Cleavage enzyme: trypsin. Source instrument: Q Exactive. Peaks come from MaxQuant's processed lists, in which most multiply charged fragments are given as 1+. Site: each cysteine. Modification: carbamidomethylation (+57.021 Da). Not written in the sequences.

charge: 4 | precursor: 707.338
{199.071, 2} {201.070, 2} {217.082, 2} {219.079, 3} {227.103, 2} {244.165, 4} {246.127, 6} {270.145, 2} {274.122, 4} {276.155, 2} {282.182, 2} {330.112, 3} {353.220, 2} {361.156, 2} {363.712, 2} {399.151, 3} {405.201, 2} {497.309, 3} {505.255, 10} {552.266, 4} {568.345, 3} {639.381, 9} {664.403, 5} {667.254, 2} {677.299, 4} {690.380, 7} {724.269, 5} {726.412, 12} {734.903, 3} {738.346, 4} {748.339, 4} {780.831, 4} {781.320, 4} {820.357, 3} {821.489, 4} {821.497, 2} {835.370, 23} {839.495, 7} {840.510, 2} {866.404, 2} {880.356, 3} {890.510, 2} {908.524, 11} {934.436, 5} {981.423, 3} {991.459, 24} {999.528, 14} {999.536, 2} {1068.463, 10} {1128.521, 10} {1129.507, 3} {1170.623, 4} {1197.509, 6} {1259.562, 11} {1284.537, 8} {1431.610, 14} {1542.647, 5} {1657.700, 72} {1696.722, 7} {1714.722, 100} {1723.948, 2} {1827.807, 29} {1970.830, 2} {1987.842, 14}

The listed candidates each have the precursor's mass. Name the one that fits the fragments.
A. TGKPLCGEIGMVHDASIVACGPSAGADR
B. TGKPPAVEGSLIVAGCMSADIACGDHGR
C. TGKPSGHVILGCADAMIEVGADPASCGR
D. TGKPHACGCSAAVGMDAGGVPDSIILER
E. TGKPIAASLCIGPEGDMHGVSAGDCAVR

Choose E, TGKPIAASLCIGPEGDMHGVSAGDCAVR. Matched b and y fragment ions: 1 for A, 0 for B, 0 for C, 0 for D and 21 for E.

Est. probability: 99%
Assignments: int. PE at 227.103 | int. LC-CO at 246.127 | b3-NH3 at 270.145 | int. LC at 274.122 | int. PIA at 282.182 | int. PIAA at 353.220 | int. SLC at 361.156 | b8++ at 363.712 | int. PEGD at 399.151 | b5 at 497.309 | y4 at 505.255 | b6 at 568.345 | b7 at 639.381 | int. PEGDMH at 667.254 | y6 at 677.299 | b8 at 726.412 | y7 at 748.339 | y15++ at 780.831 | y16-H2O++ at 820.357 | b9-H2O at 821.489 | y8 at 835.370 | b9 at 839.495 | y9 at 934.436 | y10 at 991.459 | b10 at 999.528 | y11 at 1128.521 | y12 at 1259.562 | y14 at 1431.610 | y15-H2O at 1542.647 | y16 at 1657.700 | y17-H2O at 1696.722 | y17 at 1714.722 | y18 at 1827.807 | y19-NH3 at 1970.830 | y19 at 1987.842